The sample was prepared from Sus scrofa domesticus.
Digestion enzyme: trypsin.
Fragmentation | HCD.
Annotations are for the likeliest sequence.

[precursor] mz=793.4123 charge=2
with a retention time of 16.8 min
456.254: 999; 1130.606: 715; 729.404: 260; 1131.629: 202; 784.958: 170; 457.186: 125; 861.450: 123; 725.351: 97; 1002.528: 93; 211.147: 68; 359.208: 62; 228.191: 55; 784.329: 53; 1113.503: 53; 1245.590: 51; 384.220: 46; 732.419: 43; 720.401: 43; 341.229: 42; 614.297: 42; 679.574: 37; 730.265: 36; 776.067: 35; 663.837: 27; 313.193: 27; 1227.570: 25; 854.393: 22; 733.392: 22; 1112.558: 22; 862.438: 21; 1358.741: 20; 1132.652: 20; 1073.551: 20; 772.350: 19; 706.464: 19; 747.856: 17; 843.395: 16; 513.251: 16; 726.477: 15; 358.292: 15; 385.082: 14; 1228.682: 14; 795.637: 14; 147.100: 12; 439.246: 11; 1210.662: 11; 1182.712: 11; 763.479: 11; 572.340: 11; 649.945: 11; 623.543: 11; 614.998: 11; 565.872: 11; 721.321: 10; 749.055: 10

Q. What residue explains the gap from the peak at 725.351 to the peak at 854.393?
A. Measured gap 129.042 versus residue mass 129.043: a match to glutamate (E).

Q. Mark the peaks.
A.
732.42  y(6)
861.45  y(7) +E
1073.55  y(9) +PD
1130.61  y(10) +G
1245.59  y(11) +N(+0.98)
341.23  b(3) +ARI
456.25  b(4) +N(+0.98)
725.35  b(7) +GPD
854.39  b(8) +E
1227.57  b(11) +C(+57.02)GR
614.30  b(11)²⁺
663.84  b(12)²⁺ +V
1112.56  y(10)-H2O
1113.50  y(10)-NH3
439.25  b(4)-NH3
313.19  internal-GRV

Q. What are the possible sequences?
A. ARIN(+0.98)GPDEC(+57.02)GRVIK - very strong

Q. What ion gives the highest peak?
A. The signal at m/z 456.254 is annotated b(4): the first 4 residues (ARIN), charge 1+.

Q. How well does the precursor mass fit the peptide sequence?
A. We calculate m/z 793.4094, so the error is +3.7 ppm.